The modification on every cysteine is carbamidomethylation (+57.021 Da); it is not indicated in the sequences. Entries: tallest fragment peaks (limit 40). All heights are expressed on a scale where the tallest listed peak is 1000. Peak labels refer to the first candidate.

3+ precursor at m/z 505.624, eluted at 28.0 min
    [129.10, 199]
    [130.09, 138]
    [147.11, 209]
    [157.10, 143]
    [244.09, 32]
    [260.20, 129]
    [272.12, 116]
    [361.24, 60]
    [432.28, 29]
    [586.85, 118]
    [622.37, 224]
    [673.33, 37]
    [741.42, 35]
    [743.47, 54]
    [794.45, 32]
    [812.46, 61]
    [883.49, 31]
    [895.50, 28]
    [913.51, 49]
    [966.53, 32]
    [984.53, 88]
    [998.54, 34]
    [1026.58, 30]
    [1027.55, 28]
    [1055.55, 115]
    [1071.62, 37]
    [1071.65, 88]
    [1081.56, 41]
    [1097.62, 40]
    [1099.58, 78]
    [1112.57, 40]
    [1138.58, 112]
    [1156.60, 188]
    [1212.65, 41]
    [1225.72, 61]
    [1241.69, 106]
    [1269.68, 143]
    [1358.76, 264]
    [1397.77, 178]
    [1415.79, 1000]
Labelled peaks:
mz,ion
147.11,y1 +K
260.20,y2 +I
361.24,y3 +T
432.28,y4 +A
743.47,y7 +PTL
1071.65,y10 +ATR
586.85,y11++ +T
622.37,y12++ +A
1358.76,y13 +D
1415.79,y14 +G
157.10,b2 +VG
272.12,b3 +D
130.09,y1-NH3
1225.72,y12-H2O
1397.77,y14-H2O
129.10,a2
244.09,GDA internal
Sequences that fit:
* VGDATATRPTLATIK | 0.99
Modifications: none | Molecular formula: C65H115N19O22 | Bonds covered: 10 of 14 | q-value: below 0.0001 | From protein: HECT-type E3 ubiquitin transferase (SMACR_00686, A0A8S8ZV61) | Location: 1696-1710 | Species: Sordaria macrospora

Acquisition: Organism: Sordaria macrospora. Sample conditions: strain: R19027 (wild type); genotype: wild type; genome: PRJNA391581; material: mycelium; time: 7 days; medium: BMM liquid medium; method: trypsin digestion, pH 8. Digestion: trypsin.